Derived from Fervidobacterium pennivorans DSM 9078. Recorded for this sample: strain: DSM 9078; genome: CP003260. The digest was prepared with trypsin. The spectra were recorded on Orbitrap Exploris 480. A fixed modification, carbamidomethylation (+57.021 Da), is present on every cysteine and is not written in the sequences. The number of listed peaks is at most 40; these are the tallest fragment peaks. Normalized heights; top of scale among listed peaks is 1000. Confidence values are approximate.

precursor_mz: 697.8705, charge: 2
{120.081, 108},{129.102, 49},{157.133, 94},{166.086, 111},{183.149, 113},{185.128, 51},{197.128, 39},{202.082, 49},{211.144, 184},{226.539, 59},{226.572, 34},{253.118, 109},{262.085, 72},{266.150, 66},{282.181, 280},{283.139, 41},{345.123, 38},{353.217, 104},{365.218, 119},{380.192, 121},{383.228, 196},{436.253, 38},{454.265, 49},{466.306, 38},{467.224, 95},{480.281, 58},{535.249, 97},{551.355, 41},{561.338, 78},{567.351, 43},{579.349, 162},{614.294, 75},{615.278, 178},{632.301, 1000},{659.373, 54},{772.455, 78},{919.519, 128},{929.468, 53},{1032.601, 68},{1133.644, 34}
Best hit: M[+15.9949]NTLFIIEELR
Conf.: 0.90
Chemical formula: C62H103N15O19S
Bond coverage: 5 of 10
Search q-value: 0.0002
Source protein: HD superfamily hydrolase of NAD metabolism (Ferpe_0964, H9UC31)
Taxon: Fervidobacterium pennivorans
Order taken from the database: M1-N2, I7-R11
Fragment assignments: 659.373 -> y5; 772.455 -> y6; 919.519 -> y7; 1032.601 -> y8; 1133.644 -> y9; 262.085 -> b2; 345.123 -> b3-H2O; 120.081 -> immonium F